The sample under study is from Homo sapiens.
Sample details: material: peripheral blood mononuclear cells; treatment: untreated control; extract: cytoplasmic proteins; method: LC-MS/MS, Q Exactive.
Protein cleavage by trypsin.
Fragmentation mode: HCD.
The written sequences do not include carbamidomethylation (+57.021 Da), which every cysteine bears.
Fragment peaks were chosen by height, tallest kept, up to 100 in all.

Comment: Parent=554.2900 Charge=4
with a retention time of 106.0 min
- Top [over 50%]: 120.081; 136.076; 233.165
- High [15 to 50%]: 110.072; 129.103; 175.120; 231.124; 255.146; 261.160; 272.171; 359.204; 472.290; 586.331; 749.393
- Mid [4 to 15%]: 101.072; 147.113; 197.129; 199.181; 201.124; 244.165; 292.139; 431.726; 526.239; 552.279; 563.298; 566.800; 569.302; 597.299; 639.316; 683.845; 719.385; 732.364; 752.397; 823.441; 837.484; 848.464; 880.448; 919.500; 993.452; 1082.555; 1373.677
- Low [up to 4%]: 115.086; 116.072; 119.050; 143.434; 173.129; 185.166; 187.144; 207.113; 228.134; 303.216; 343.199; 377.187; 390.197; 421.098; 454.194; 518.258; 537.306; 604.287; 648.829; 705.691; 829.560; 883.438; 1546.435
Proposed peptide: LFLDSKHPGHYAVYNLSPR
Probability correct: 0.99
Modifications: none
Formula: C103H152N28O27
Calculated mass: 2213.1382 Da
Mass error: -3.3 ppm
Backbone bonds with an ion: 11 of 18
Protein match: Cyclin-G-associated kinase (GAK, O14976)
Residues: 440-458
Taxon: Homo sapiens
Measured neutral mass: 2213.131 Da
Stretches of unproven order: L1-F2, L3-H7, P8-H10
Interpreted peaks: {"110.072": "imm(H)", "120.081": "imm(F)", "136.076": "imm(Y)", "173.129": "LS-CO internal", "175.120": "y1", "201.124": "LS internal", "228.134": "y4-NH3 2+", "233.165": "a2", "255.146": "y2-NH3", "261.160": "b2", "272.171": "y2", "292.139": "HPG internal", "359.204": "y3", "472.290": "y4", "526.239": "PGHYA internal", "566.800": "b10 2+", "569.302": "y5-NH3", "586.331": "y5", "639.316": "b11-H2O 2+", "683.845": "b12 2+", "732.364": "y6-NH3", "749.393": "y6", "823.441": "b7-H2O", "848.464": "y7", "919.500": "y8", "1082.555": "y9", "1373.677": "y12"}